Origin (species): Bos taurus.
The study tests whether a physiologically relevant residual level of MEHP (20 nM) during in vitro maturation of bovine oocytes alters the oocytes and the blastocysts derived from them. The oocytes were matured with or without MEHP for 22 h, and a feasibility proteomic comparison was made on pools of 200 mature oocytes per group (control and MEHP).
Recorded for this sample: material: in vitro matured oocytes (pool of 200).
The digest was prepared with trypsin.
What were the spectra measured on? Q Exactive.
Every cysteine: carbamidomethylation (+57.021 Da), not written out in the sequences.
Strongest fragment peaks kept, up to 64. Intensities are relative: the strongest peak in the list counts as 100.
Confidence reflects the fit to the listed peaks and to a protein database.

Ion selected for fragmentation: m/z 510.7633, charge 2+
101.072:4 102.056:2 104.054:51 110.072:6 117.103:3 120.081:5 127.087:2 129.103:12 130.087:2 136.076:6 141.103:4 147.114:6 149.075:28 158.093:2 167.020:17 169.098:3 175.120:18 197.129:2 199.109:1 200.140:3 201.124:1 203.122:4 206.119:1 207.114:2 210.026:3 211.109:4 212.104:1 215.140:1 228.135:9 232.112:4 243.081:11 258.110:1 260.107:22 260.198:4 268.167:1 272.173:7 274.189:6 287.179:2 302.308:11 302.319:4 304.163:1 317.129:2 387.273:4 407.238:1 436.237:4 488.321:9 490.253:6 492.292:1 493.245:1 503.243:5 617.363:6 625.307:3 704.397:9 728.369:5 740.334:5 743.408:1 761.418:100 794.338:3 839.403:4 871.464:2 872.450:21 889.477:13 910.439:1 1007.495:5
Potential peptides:
1. MQGSETLVR, probability 99%
Mods: none
Theoretical neutral mass: 1019.5070 Da
Precursor mass error: +5.0 ppm
Intensity explained: 60%
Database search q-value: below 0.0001
Protein: NLR family pyrin domain containing 13 (NLRP13, G3MYV6)
Stretches of unproven order: none
Peak labels: 175.120 is y1 | 274.189 is y2 | 387.273 is y3 | 488.321 is y4 | 617.363 is y5 | 704.397 is y6 | 761.418 is y7 | 889.477 is y8 | 260.107 is b2 | 317.129 is b3 | 158.093 is y1-NH3 | 743.408 is y7-H2O | 871.464 is y8-H2O | 872.450 is y8-NH3 | 436.237 is y8-H2O++ | 243.081 is b2-NH3 | 232.112 is a2 | 197.129 is internal TL-H2O | 215.140 is internal TL | 101.072 is immonium Q | 102.056 is immonium E | 104.054 is immonium M